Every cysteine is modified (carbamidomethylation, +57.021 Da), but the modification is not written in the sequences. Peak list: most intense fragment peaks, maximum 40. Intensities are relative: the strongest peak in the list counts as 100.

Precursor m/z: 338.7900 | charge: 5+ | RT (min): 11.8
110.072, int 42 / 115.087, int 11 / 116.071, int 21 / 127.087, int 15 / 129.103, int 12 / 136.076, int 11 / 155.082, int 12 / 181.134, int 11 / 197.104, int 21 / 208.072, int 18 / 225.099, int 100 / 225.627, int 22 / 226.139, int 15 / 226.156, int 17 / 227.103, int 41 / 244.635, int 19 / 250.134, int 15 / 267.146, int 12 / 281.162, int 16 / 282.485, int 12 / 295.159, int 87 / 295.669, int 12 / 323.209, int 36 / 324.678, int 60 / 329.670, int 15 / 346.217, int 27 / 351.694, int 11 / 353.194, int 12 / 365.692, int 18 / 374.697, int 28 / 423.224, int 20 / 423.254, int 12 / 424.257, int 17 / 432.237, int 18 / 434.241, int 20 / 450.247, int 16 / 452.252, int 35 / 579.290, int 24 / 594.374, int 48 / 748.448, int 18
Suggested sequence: HGRKPGDPPGPPRPPK (confidence 90%)
PTMs: none | Elemental formula: C75H120N26O19 | Precursor error: -5.1 ppm | Matched intensity: 31% | From protein: Splicing factor, arginine/serine-rich 19 (SCAF1, Q9H7N4)
Annotation:
- immonium H, 110.072
- y1-H2O, 129.103
- y2-H2O, 226.156
- b7+++, 250.134
- b8+++, 282.485
- y3-H2O, 323.209
- y6++, 346.217
- b7-H2O++, 365.692
- b7++, 374.697
- b8++, 423.224
- y8++, 423.254
- y5, 594.374
- y7, 748.448

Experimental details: In terms of species, the sample is from Homo sapiens. Sample details: strain: HEK293; material: cells; fraction: 11. Proteolysis: trypsin. The fragmentation method was HCD.